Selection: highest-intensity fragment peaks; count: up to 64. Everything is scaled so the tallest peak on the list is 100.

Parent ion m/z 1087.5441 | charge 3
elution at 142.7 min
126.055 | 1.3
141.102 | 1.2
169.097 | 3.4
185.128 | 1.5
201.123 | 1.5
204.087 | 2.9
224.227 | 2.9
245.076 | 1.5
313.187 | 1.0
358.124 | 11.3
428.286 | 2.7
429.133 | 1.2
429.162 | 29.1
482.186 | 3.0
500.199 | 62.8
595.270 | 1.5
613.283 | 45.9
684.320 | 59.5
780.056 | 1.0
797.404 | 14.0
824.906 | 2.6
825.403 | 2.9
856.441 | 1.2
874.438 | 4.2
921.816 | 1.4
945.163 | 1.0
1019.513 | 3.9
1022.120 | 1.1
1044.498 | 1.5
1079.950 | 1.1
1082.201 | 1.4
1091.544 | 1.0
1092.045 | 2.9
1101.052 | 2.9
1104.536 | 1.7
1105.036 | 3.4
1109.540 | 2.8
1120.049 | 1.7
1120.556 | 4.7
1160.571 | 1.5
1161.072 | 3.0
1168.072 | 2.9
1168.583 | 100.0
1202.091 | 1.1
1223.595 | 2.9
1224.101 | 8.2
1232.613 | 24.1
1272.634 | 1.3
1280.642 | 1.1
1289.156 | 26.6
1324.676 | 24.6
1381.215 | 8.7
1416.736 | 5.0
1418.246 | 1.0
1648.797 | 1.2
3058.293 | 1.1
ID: [Acetyl]-ADEAALALQPGGSPSAAGADREAASSPAGEPLRK
ID confidence: 90%
Error: +1.1 ppm
Backbone bonds with an ion: 11 of 33
Protein match: NAD-dependent protein deacetylase sirtuin-1 (SIRT1, Q96EB6)
Position in protein: 2-35
Observed mass: 3259.610 Da
Fragment assignments: 856.441 = y17^2; 1019.513 = y21^2; 1091.544 = y23^2; 1120.049 = y24^2; 1168.583 = y25^2; 1232.613 = y26^2; 1289.156 = y27^2; 1324.676 = y28^2; 1381.215 = y29^2; 1416.736 = y30^2; 358.124 = b3; 429.162 = b4; 500.199 = b5; 613.283 = b6; 684.320 = b7; 797.404 = b8; 1223.595 = b13; 313.187 = y5-NH3^2; 1224.101 = y26-NH3^2; 1280.642 = y27-NH3^2; 482.186 = b5-H2O; 595.270 = b6-H2O; 141.102 = PA-CO internal; 169.097 = PA internal; 185.128 = AL internal; 245.076 = DE internal

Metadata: Organism(s): Homo sapiens. Proteins were digested with trypsin. For these spectra the fragmentation method was HCD.